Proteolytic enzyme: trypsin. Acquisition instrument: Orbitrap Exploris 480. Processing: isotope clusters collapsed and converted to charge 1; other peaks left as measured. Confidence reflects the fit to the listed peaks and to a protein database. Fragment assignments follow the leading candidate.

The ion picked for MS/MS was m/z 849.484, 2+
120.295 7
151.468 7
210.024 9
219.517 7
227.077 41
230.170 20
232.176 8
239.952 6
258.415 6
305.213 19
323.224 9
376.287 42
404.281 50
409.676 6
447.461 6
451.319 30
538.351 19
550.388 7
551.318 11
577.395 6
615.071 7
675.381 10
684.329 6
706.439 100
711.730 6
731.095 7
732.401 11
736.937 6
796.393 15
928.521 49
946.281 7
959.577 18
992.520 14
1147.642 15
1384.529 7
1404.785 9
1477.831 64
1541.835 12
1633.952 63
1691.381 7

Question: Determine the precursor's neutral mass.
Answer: 1696.953 Da, i.e. (m/z − 1.00728) × 2.

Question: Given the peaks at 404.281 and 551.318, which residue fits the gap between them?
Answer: Here the gap is 147.037, a match for methionine (M) with oxidation with its residue mass of 147.035.

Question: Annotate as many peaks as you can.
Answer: 451.319 (y1 +K[+304.2071]); 538.351 (y2 +S); 706.439 (y4 +PA); 959.577 (y7 +GPV); 1147.642 (y9 +GM); 404.281 (b1 +[+304.2071]-V); 551.318 (b2 +M[+15.9949]); 796.393 (b5 +GMG); 992.520 (b7 +PV); 675.381 (b4-CH4SO); 732.401 (b5-CH4SO); 928.521 (b7-CH4SO); 376.287 (a1); 305.213 (cleaved tag)

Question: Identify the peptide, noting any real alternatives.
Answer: [+304.2071]-VM[+15.9949]GMGPVPASK[+304.2071] (99%)

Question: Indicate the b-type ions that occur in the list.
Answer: b1, b2, b5 and b7.